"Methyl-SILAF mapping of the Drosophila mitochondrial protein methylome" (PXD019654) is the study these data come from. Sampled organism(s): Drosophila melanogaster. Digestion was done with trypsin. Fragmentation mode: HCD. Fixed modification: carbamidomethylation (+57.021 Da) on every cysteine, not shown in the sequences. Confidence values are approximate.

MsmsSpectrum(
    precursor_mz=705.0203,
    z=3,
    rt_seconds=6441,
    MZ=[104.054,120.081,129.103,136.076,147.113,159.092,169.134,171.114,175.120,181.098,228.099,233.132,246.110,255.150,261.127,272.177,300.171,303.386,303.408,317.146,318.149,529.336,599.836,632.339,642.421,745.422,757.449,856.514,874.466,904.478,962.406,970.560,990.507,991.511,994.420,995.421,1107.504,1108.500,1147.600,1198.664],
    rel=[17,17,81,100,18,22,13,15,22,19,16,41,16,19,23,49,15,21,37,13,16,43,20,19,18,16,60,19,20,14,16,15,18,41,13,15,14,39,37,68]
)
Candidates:
1) DNGKPYSMSYNVDLPTAIK	fairly high
Modifications: none; Molecular formula: C93H145N23O31S; Calculated mass: 2112.0198 Da; Mass error: +9.1 ppm; Intensity explained: 37%; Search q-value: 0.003; Order not shown by the fragments: D1-Y10, P15-I18
What each peak is:
imm M 104.054
y1-H2O 129.103
imm Y 136.076
y1 147.113
y5 529.336
y6 642.421
y7 757.449
y8 856.514
b9-H2O 962.406
y9 970.560
y18-H2O 2+ 990.507